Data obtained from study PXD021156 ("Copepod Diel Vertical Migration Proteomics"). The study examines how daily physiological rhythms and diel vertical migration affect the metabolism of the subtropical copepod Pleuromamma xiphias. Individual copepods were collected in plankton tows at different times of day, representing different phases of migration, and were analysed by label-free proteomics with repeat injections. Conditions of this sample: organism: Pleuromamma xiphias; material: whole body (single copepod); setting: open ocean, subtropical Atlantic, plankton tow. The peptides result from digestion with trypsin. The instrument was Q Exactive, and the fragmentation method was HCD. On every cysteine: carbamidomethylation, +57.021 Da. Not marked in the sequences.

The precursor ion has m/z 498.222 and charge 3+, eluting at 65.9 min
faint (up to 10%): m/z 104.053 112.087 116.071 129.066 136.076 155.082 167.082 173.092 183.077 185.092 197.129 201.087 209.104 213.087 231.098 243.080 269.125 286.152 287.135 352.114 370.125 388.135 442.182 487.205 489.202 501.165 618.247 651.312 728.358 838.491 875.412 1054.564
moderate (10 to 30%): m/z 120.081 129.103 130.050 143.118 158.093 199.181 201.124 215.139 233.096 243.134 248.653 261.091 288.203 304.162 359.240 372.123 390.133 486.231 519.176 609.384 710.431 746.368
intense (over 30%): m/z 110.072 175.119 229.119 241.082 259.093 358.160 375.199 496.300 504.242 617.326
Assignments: {"y1 +R": 175.12, "y2 +E": 304.16, "y3 +A": 375.20, "y4 +E": 504.24, "y5 +L": 617.33, "y6 +E": 746.37, "y7 +E": 875.41, "b2 +VE": 229.12, "b3 +E": 358.16, "b4 +M": 489.20, "b5 +E": 618.25, "y1-NH3": 158.09, "y2-H2O": 286.15, "y2-NH3": 287.14, "y4-H2O": 486.23, "y6-H2O": 728.36, "a2": 201.12, "EA-CO internal": 173.09, "EA-H2O internal": 183.08, "EA internal": 201.09, "EL-CO internal": 215.14, "EE-CO internal": 231.10, "EM-CO internal": 233.10, "EE-H2O internal": 241.08, "EM-H2O internal": 243.08, "EL internal": 243.13, "EE internal": 259.09, "EM internal": 261.09, "EEE-H2O internal": 370.13, "EEM-H2O internal": 372.12, "EEE internal": 388.14, "EEM internal": 390.13, "EEME internal": 519.18, "immonium M": 104.05, "immonium R-NH3": 112.09}
Putative peptide: VEEMEEELEAER (confidence 99%)
PTMs: none; Calculated mass: 1491.6399 Da; Explained intensity: 70%; Cleavages seen: 10 of 11; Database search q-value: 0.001; Measured neutral mass: 1491.644 Da; Residues whose order the peaks leave open: V1-E2